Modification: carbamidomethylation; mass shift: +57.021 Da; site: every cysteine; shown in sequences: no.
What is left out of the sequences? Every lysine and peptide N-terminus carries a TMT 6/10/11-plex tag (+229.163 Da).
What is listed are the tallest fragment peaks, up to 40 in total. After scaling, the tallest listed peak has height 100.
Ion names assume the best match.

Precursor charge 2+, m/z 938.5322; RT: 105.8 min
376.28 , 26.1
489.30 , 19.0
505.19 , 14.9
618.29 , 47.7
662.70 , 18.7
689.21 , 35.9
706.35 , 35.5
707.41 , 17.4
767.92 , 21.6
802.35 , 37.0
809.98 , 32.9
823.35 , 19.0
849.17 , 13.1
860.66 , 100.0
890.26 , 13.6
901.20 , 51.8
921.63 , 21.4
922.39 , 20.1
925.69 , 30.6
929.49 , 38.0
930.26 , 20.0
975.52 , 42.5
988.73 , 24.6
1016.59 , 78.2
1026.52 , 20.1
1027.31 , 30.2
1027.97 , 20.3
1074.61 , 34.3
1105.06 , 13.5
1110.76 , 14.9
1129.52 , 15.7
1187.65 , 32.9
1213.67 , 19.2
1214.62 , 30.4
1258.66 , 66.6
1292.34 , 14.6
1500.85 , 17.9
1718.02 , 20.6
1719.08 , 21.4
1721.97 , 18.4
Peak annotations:
860.66,y5
1016.59,b7
1258.66,y9
618.29,b3 or y3
975.52,y6
929.49,parent-H2O²⁺
802.35,b5
689.21,b4
1074.61,y7
1187.65,y8
376.28,y1
489.30,b2
1500.85,b11
1129.52,b8
505.19,y2
Assignment: MQEALVDLELEK [99%]
Theoretical neutral mass: 1875.0429 Da
Error: +3.7 ppm
Explained intensity: 52%
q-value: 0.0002
Protein's organism: Mus musculus
Observed mass: 1875.050 Da
Order taken from the database: M1-Q2, E9-L10

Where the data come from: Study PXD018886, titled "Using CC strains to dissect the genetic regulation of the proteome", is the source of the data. Organism of origin: Mus musculus. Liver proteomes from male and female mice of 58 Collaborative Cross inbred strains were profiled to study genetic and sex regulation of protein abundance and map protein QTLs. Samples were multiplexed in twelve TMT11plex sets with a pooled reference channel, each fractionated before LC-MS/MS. The sample: material: liver; strain: Collaborative Cross inbred strains (mixed); mixed: 10 Collaborative Cross mice of both sexes plus pooled reference channel. Digestion of the proteins employed trypsin. Instrument = Orbitrap Fusion Lumos; fragmentation = CID. Fragment masses are of low resolution, good to about 0.5 m/z.